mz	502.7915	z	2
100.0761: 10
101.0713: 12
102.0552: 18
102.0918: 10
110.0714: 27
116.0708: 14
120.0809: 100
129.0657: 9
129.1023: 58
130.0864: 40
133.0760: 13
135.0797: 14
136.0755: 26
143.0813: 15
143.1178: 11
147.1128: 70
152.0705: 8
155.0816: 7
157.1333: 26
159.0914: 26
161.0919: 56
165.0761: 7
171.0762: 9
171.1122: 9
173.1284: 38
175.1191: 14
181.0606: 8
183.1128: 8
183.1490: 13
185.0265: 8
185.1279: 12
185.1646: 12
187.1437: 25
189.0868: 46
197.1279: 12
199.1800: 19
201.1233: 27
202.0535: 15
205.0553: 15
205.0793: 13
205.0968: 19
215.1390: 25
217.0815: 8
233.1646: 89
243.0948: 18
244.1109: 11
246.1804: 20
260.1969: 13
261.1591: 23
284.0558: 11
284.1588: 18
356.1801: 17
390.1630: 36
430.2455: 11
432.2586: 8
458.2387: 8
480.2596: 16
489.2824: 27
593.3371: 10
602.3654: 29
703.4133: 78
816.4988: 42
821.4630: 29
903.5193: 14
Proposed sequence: TSITLGWVK
Probability: 99%
Modified residues: none; Formula: C47H77N11O13; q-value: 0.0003; Residues whose order the peaks leave open: none
Fragment ions: 129.1023 (y1-H2O) | 130.0864 (y1-NH3) | 147.1128 (y1) | 159.0914 (Imm-W) | 161.0919 (a2) | 171.0762 (b2-H2O) | 189.0868 (b2) | 246.1804 (y2) | 284.1588 (b3-H2O) | 432.2586 (y3) | 458.2387 (int. TLGW) | 489.2824 (y4) | 602.3654 (y5) | 703.4133 (y6) | 816.4988 (y7) | 903.5193 (y8)

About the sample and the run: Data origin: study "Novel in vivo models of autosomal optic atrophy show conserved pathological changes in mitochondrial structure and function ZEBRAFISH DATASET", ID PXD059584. Organism of origin: Danio rerio. The sample: material: larval heads. Enzyme: trypsin. The mass spectrometer used for acquisition was Q Exactive. The peak lists were processed by MaxQuant, which moves fragments of known charge to their 1+ m/z.